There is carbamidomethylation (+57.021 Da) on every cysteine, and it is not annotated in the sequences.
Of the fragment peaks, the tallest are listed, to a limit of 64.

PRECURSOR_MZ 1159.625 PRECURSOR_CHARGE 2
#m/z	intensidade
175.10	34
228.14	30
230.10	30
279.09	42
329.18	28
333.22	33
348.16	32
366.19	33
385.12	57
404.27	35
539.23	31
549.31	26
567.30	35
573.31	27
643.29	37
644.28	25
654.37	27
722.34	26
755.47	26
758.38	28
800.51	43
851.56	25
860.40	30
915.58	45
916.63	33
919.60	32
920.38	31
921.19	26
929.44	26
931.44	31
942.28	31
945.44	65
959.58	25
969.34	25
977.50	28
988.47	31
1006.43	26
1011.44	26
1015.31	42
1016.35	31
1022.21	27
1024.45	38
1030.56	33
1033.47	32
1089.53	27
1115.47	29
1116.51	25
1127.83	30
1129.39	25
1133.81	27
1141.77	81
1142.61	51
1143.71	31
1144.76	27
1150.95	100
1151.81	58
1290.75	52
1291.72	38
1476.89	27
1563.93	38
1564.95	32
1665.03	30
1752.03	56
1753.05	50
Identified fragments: y1 = 175.10; y7 = 800.51; y8 = 915.58; y9 = 1030.56; y10 = 1143.71; y11 = 1290.75; y13 = 1476.89; y14 = 1563.93; y15 = 1665.03; y16 = 1752.03; y18^2 = 988.47; b6 = 567.30; b7 = 654.37; b8 = 755.47; b10 = 929.44; b6-H2O = 549.31; b11-NH3 = 1011.44; parent-H2O^2 = 1150.95; y8 M+1 = 916.63; y10 M+1 = 1144.76; y11 M+1 = 1291.72; y14 M+1 = 1564.95; y16 M+1 = 1753.05
Proposed sequence: GTLASHSTSSVFLDDKLLASIR
Chance of being right: 0.99
Modifications: none; Molecular formula: C101H168N28O34; Theoretical neutral mass: 2317.2278 Da; Backbone bonds with an ion: 12 of 21; Neutral mass: 2317.235 Da; Residues the ladder does not order: G1-A4, S5-H6, K16-I21

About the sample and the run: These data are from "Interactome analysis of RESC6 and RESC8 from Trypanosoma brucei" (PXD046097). Sample origin: Trypanosoma brucei. Biotin labelling (100 µM, 20 min), mitochondrial isolation, streptavidin bead pulldown, SDS-aided on-bead precipitation and trypsin digestion; nano-LC on a 65 cm CSH C18 column, Orbitrap Fusion Lumos, DDA with HCD and ion trap MS2. The digestion used trypsin. Mass spectrometer: Orbitrap Fusion Lumos. Fragmentation method: HCD. The fragment scans are low resolution (about ±0.5 m/z).